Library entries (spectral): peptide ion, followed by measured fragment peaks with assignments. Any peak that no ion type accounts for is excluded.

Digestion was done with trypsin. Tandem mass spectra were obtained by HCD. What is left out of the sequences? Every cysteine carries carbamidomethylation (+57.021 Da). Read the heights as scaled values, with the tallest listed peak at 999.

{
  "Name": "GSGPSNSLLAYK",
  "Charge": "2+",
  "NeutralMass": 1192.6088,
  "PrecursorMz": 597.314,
  "msms": [[84.081,388,"K-NH3 immonium"],[86.097,606,"L/I immonium"],[117.066,196,"a2"],[127.050,322,"b2-H2O"],[127.087,647,"GP-CO internal"],[129.102,631,"y1-H2O"],[130.087,524,"y1-NH3"],[136.076,739,"Y immonium"],[145.061,180,"b2"],[147.113,999,"y1"],[155.082,422,"GP internal"],[157.097,173,"PS-CO internal"],[167.081,157,"PS-H2O internal"],[184.072,350,"b3-H2O"],[185.093,199,"PS internal"],[201.123,140,"SL internal"],[207.113,289,"AY-CO internal"],[224.103,126,"SGP-H2O internal"],[235.107,317,"AY internal"],[242.114,166,"SGP internal"],[299.135,140,"b4"],[310.177,756,"y2"],[381.213,766,"y3"],[439.246,155,"y8-H2O 2+"],[494.297,398,"y4"],[496.774,689,"y9 2+"],[525.287,165,"y10 2+"],[588.308,113,"precursor-H2O 2+"],[607.385,253,"y5"],[694.413,432,"y6"],[808.457,409,"y7"],[895.489,663,"y8"],[992.542,139,"y9"]]
}
Probability correct: 0.99

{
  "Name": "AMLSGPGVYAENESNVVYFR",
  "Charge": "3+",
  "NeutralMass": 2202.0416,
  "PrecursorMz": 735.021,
  "msms": [[155.081,204,"GP internal"],[158.093,106,"y1-NH3"],[175.090,478,"a2"],[175.119,428,"y1"],[201.087,136,"AE internal"],[201.124,231,"LS internal"],[202.082,117,"SN internal"],[203.085,470,"b2"],[207.113,153,"YA-CO internal"],[216.098,138,"EN-CO internal"],[226.083,147,"EN-H2O internal"],[235.107,131,"YA internal"],[244.093,244,"EN internal"],[254.151,256,"PGV internal"],[299.135,159,"SGPG internal"],[305.162,142,"y2-NH3"],[311.172,114,"GPGV internal"],[316.168,114,"b3"],[322.186,187,"y2"],[485.252,694,"y3"],[567.295,124,"y4-NH3"],[584.320,999,"y4"],[614.296,119,"b7"],[683.391,315,"y5"],[695.354,147,"b8-H2O"],[713.366,257,"b8"],[797.435,455,"y6"],[884.463,955,"y7"],[1013.506,314,"y8"],[1109.550,110,"y9-H2O"],[1110.529,136,"y9-NH3"],[1127.541,252,"y9"],[1239.583,165,"y10-NH3"],[1256.606,209,"y10"],[1327.634,207,"y11"],[1473.678,119,"y12-NH3"],[1490.706,185,"y12"]]
}
Probability correct: 0.99

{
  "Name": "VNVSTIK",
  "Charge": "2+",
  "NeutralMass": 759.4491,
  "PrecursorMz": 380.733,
  "msms": [[60.045,45,"S immonium"],[72.082,999,"V immonium"],[74.061,19,"T immonium"],[84.081,43,"K-NH3 immonium"],[86.097,670,"L/I immonium"],[87.056,19,"N immonium"],[129.103,67,"y1-H2O"],[130.087,47,"y1-NH3"],[147.113,114,"y1"],[169.097,67,"VS-H2O internal"],[186.124,49,"a2"],[187.108,55,"VS internal"],[187.144,18,"TI-CO internal"],[197.092,47,"b2-NH3"],[197.129,20,"TI-H2O internal"],[214.119,151,"b2"],[215.139,121,"TI internal"],[260.197,56,"y2"],[270.146,34,"VST-H2O internal"],[288.154,15,"VST internal"],[361.245,32,"y3"],[448.277,99,"y4"],[547.345,87,"y5"],[644.362,70,"y6-NH3"],[661.388,115,"y6"]]
}
Probability correct: 0.99

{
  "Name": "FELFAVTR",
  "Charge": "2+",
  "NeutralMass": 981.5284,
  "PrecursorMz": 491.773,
  "msms": [[72.082,135,"V immonium"],[74.061,32,"T immonium"],[84.045,50,"E-H2O immonium"],[86.097,491,"L/I immonium"],[102.056,92,"E immonium"],[112.087,15,"R-NH3 immonium"],[120.081,999,"F immonium"],[143.118,15,"AV-CO internal"],[158.092,26,"y1-NH3"],[171.113,14,"AV internal"],[175.119,110,"y1"],[191.118,14,"FA-CO internal"],[201.124,24,"VT internal"],[219.113,36,"FA internal"],[233.165,82,"LF-CO internal"],[249.124,508,"a2"],[259.140,60,"y2-NH3"],[261.160,49,"LF internal"],[276.166,43,"y2"],[277.118,437,"b2"],[332.198,43,"LFA internal"],[358.208,29,"y3-NH3"],[372.191,15,"b3-H2O"],[375.234,68,"y3"],[390.203,36,"b3"],[429.247,14,"y4-NH3"],[446.273,242,"y4"],[593.341,325,"y5"],[706.425,400,"y6"],[817.455,20,"y7-H2O"],[835.467,88,"y7"]]
}
Probability correct: 0.99

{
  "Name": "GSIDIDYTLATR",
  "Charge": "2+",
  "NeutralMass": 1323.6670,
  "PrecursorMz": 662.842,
  "msms": [[117.066,59,"a2"],[136.076,220,"Y immonium"],[145.061,196,"b2"],[158.093,51,"y1-NH3"],[173.129,153,"SI-CO internal"],[175.119,285,"y1"],[183.113,62,"SI-H2O internal"],[185.128,44,"LA internal"],[187.144,77,"TL-CO internal"],[201.124,319,"SI internal"],[215.140,78,"TL internal"],[229.118,394,"ID internal"],[240.134,329,"b3-H2O"],[258.145,148,"b3"],[259.143,61,"y2-NH3"],[276.168,102,"y2"],[316.150,87,"SID internal"],[330.178,60,"y3-NH3"],[347.204,142,"y3"],[355.161,152,"b4-H2O"],[373.172,379,"b4"],[460.290,110,"y4"],[561.337,217,"y5"],[724.399,605,"y6"],[822.404,44,"y7-NH3"],[839.426,999,"y7"],[952.511,408,"y8"],[1049.524,42,"b10"],[1067.537,685,"y9"]]
}
Probability correct: 0.99